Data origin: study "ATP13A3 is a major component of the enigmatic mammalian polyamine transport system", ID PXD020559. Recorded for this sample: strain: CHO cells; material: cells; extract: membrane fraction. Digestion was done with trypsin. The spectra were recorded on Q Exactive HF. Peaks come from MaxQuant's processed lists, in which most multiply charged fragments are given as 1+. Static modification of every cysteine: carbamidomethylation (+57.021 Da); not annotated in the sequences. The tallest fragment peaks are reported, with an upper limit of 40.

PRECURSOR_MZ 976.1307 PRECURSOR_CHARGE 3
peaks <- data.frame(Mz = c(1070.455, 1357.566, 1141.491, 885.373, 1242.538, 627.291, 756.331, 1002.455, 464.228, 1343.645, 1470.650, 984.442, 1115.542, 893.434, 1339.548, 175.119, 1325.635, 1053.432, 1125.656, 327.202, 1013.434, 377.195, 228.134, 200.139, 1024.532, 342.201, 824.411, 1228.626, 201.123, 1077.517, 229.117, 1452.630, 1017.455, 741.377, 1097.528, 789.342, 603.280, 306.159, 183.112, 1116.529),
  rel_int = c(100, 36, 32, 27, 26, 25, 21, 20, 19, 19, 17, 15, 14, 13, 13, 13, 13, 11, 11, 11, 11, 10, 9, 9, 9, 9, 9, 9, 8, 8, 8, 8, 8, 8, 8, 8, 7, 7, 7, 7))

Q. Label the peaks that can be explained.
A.
m/z 175.119: y1
m/z 306.159: y2
m/z 377.195: y3
m/z 464.228: y4
m/z 627.291: y5
m/z 756.331: y6
m/z 885.373: y7
m/z 1013.434: y8
m/z 1070.455: y9
m/z 1141.491: y10
m/z 1242.538: y11
m/z 1357.566: y12
m/z 1470.650: y13
m/z 228.134: b2
m/z 327.202: b3
m/z 741.377: b7
m/z 1002.455: b9
m/z 1115.542: b10
m/z 1228.626: b11
m/z 1343.645: b12
m/z 1053.432: y9-17
m/z 1339.548: y12-18
m/z 1452.630: y13-18
m/z 824.411: b8-18
m/z 984.442: b9-18
m/z 1097.528: b10-18
m/z 1325.635: b12-18
m/z 200.139: a2
m/z 201.123: ID-28 internal
m/z 229.117: ID internal
m/z 342.201: LLD internal

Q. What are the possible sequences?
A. QVVIDGETCLLDILDTAGQEEYSAMR
How sure: 99%